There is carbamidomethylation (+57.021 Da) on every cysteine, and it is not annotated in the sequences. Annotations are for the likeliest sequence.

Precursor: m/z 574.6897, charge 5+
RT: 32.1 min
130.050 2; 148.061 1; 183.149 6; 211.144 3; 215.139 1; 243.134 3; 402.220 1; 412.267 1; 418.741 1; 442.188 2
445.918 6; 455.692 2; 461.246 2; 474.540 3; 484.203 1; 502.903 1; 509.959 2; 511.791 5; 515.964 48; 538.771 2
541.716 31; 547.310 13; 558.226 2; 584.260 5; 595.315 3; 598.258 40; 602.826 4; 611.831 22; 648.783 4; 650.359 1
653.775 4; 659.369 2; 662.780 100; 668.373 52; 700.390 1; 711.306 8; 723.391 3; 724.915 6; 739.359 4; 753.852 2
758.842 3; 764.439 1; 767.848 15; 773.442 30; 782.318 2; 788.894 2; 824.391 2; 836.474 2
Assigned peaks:
ion	m/z
y_3	412.27
y_6	723.39
y_7	836.47
y_7^2+	418.74
y_9^2+	511.79
y_10^2+	547.31
y_11^2+	611.83
y_12^2+	668.37
y_12^3+	445.92
y_13^2+	724.92
y_14^2+	773.44
y_14^3+	515.96
b_5	558.23
b_7	782.32
b_8^2+	455.69
b_9^2+	484.20
b_10^2+	541.72
b_11^2+	598.26
b_12^2+	662.78
b_12^3+	442.19
b_13^2+	711.31
b_13^3+	474.54
b_14^2+	767.85
b_15^2+	824.39
y_11-H2O^2+	602.83
y_12-H2O^2+	659.37
y_14-H2O^2+	764.44
b_12-H2O^2+	653.78
b_14-H2O^2+	758.84
PI-CO internal	183.15
PI internal	211.14
LE-CO internal	215.14
LE internal	243.13
Proposed peptides:
#1 RGDNDSHQGDLEPILEASVLSSHHKK | 99%
Mods: none; Formula: C120H193N39O43; Theoretical neutral mass: 2868.4114 Da; Explained intensity: 93%; Bonds covered: 15 of 25

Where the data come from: Sample conditions: run type: standard. Acquired with HCD fragmentation. Material: synthetic peptides.